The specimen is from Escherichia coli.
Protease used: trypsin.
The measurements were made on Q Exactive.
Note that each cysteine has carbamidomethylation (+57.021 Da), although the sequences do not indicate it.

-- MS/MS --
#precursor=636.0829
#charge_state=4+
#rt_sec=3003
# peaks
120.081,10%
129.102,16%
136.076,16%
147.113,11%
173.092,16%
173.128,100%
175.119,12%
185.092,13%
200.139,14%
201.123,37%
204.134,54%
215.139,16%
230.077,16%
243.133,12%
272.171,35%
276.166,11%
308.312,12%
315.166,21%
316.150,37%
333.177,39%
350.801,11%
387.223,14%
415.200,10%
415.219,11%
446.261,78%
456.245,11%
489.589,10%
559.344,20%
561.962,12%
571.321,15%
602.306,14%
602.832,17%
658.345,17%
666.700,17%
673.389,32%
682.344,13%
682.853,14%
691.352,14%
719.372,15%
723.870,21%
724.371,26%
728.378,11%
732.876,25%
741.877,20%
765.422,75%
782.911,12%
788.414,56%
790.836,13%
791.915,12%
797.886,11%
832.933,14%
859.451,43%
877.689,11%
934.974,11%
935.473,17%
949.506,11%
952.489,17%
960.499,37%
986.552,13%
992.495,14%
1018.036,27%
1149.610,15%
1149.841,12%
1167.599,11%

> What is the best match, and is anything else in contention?
SIDVKDKSLYMTTVTADNILEGK, 99%

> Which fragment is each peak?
{"y(1)": 147.11, "y(2)": 204.13, "y(3)": 333.18, "y(4)": 446.26, "y(5)": 559.34, "y(6)": 673.39, "y(7)": 788.41, "y(8)": 859.45, "y(9)": 960.50, "b(2)": 201.12, "b(3)": 316.15, "b(4)": 415.22, "b(6)": 658.35, "b(9)": 986.55, "b(10)": 1149.61, "b(12) 2+": 691.35, "b(13) 2+": 741.88, "b(17) 2+": 934.97, "y(1)-H2O": 129.10, "y(3)-H2O": 315.17, "b(12)-H2O 2+": 682.34, "b(13)-H2O 2+": 732.88, "b(15)-H2O 2+": 832.93, "a(2)": 173.13, "a(4)": 387.22, "TA internal": 173.09, "LE-CO internal": 215.14, "DN internal": 230.08, "LE internal": 243.13, "DNIL internal": 456.25, "immonium Y": 136.08, "b(17) 2+ iso1": 935.47}

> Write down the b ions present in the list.
b2, b3, b4, b6, b9, b10, b12, b13 and b17.

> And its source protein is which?
Galactofuranose-binding protein YtfQ (ytfQ, P39325), residues 113 to 135.

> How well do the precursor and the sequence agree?
Expected m/z 636.0834; deviation -0.7 ppm.